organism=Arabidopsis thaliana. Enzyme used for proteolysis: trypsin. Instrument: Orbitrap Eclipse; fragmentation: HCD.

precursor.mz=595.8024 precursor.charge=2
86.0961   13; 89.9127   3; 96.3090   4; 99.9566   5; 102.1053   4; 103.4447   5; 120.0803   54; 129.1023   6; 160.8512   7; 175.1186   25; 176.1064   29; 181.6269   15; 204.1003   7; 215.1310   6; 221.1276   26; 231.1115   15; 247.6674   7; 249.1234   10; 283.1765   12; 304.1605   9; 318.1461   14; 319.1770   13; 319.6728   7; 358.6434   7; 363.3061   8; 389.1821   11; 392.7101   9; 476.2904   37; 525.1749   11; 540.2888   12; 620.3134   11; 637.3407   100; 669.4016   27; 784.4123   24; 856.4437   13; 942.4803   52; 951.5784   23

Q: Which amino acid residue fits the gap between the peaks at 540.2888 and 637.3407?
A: A residue mass of 97.0528, that of proline (P), matches the observed gap of 97.0519.

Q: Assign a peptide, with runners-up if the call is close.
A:
- FTSAFPHVER, 0.99

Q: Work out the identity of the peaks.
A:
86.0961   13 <?>; 89.9127   3 <?>; 96.3090   4 <?>; 99.9566   5 <?>; 102.1053   4 <?>; 103.4447   5 <?>; 120.0803   54 <imm. F>; 129.1023   6 <?>; 160.8512   7 <?>; 175.1186   25 <y1>; 176.1064   29 <?>; 181.6269   15 <?>; 204.1003   7 <?>; 215.1310   6 <?>; 221.1276   26 <a2>; 231.1115   15 <b2-H2O>; 247.6674   7 <?>; 249.1234   10 <b2>; 283.1765   12 <?>; 304.1605   9 <y2>; 318.1461   14 <b3-H2O>; 319.1770   13 <y5^2+>; 319.6728   7 <?>; 358.6434   7 <?>; 363.3061   8 <?>; 389.1821   11 <b4-H2O>; 392.7101   9 <y6^2+>; 476.2904   37 <?>; 525.1749   11 <?>; 540.2888   12 <y4>; 620.3134   11 <y5-NH3>; 637.3407   100 <y5>; 669.4016   27 <?>; 784.4123   24 <y6>; 856.4437   13 <?>; 942.4803   52 <y8>; 951.5784   23 <?>